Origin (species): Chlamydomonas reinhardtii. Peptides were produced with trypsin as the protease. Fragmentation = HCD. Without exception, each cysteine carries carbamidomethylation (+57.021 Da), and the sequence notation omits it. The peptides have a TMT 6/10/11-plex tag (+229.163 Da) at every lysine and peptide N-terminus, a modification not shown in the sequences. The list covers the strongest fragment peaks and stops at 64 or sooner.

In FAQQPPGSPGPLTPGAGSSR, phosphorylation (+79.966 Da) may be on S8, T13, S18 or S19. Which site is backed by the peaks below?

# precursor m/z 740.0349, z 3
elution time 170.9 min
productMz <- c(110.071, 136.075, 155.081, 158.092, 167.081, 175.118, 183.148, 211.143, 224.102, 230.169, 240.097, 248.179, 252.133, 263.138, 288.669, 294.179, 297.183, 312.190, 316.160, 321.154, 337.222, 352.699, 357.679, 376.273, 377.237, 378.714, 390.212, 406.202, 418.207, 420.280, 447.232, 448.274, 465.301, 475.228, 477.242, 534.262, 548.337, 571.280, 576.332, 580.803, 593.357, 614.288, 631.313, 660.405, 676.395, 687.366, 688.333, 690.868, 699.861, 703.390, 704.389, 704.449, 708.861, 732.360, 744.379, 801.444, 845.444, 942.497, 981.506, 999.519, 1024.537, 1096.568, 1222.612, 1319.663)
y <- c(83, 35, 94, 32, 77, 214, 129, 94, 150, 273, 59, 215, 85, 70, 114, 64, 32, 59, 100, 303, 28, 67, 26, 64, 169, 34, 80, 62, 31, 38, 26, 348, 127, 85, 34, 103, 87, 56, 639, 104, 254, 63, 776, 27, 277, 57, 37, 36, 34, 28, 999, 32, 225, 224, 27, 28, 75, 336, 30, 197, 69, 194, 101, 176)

The residue carrying it is S8: FAQQPPGS[+79.9663]PGPLTPGAGSSR. What is seen for y8 at 732.360, y10 at 942.497 and y11 at 999.519 fits S8 and does not fit T13. The evidence from y7 at 631.313, y8 at 732.360 and y10 at 942.497 fits S8 and not S18. The fragment evidence, y7 at 631.313, y8 at 732.360 and y10 at 942.497, agrees with S8 but not with S19.

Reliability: confident, 99%
Peaks accounted for: 175.118 [y1], 406.202 [y4], 477.242 [y5], 534.262 [y6], 631.313 [y7], 316.160 [y7^2+], 732.360 [y8], 845.444 [y9], 942.497 [y10], 999.519 [y11], 1096.568 [y12], 377.237 [b1], 448.274 [b2], 576.332 [b3], 704.389 [b4], 801.444 [b5], 158.092 [y1-17], 614.288 [y7-17], 357.679 [y8-18^2+], 981.506 [y11-18], 1222.612 [y14-98], 1319.663 [y15-98], 708.861 [y16-98^2+], 687.366 [b4-17], 1024.537 [b8-98], 420.280 [a2], 548.337 [a3], 676.395 [a4], 155.081 [internal PG], 183.148 [internal PL-28], 211.143 [internal PL], 252.133 [internal PPG], 294.179 [internal PLT-18], 312.190 [internal PLT], 230.169 [tag ion]